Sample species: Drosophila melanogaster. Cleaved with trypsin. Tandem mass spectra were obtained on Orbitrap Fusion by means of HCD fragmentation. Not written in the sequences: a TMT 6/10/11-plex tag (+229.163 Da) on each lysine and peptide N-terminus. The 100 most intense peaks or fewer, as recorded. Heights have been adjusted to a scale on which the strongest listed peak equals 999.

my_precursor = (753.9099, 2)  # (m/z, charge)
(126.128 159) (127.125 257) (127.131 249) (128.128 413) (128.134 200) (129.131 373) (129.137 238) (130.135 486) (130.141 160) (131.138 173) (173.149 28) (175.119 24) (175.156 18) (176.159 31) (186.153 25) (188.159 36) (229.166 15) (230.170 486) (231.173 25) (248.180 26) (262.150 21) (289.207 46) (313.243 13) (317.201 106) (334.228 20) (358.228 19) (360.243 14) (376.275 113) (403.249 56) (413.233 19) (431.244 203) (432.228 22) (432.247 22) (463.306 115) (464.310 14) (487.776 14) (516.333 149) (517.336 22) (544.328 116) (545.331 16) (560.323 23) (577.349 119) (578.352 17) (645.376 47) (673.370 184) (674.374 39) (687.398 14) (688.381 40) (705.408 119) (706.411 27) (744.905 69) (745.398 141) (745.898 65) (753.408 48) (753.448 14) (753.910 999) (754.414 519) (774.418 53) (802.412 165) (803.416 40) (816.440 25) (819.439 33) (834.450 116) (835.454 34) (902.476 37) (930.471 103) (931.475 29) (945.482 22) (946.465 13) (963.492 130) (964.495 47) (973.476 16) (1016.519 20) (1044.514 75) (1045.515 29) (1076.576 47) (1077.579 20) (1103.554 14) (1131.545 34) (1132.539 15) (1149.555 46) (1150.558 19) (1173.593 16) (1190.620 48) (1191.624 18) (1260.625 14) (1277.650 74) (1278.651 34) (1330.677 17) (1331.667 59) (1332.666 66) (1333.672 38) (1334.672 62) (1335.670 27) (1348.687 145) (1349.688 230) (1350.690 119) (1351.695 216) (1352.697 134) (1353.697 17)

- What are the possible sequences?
  - SNIEEQNSK	99%

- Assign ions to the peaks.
  126.128 is tag reporter | 127.125 is tag reporter | 127.131 is tag reporter | 128.128 is tag reporter | 128.134 is tag reporter | 129.131 is tag reporter | 129.137 is tag reporter | 130.135 is tag reporter | 130.141 is tag reporter | 131.138 is tag reporter | 230.170 is intact tag | 231.173 is intact tag isotope | 289.207 is a1+ | 317.201 is b1+ | 376.275 is y1+ | 403.249 is a2+ | 413.233 is b2-H2O+ | 431.244 is b2+ | 432.247 is b2+ isotope | 463.306 is y2+ | 464.310 is y2+ isotope | 516.333 is a3+ | 517.336 is a3+ isotope | 544.328 is b3+ | 545.331 is b3+ isotope | 560.323 is y3-NH3+ | 577.349 is y3+ | 578.352 is y3+ isotope | 645.376 is a4+ | 673.370 is b4+ | 674.374 is b4+ isotope | 687.398 is y4-H2O+ | 688.381 is y4-NH3+ | 705.408 is y4+ | 706.411 is y4+ isotope | 744.905 is precursor-H2O++ | 745.398 is precursor-NH3++ | 745.898 is precursor-NH3++ isotope | 753.910 is precursor++ | 754.414 is precursor++ isotope | 774.418 is a5+ | 802.412 is b5+ | 803.416 is b5+ isotope | 816.440 is y5-H2O+ | 834.450 is y5+ | 835.454 is y5+ isotope | 902.476 is a6+ | 930.471 is b6+ | 931.475 is b6+ isotope | 945.482 is y6-H2O+ | 946.465 is y6-NH3+ | 963.492 is y6+ | 964.495 is y6+ isotope | 1016.519 is a7+ | 1044.514 is b7+ | 1045.515 is b7+ isotope | 1076.576 is y7+ | 1077.579 is y7+ isotope | 1103.554 is a8+ | 1131.545 is b8+ | 1132.539 is b8+ isotope | 1173.593 is y8-NH3+ | 1190.620 is y8+ | 1191.624 is y8+ isotope

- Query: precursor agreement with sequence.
  Against the calculated m/z of 753.9118, the error is -2.6 ppm.

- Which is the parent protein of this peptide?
  AT02057p (Sgip1, Q6AWD5), residues 42 to 50.

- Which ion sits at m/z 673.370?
  It is b4+ at m/z 673.370: the first 4 residues (SNIE), charge 1+.

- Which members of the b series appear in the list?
  b1, b2, b3, b4, b5, b6, b7 and b8.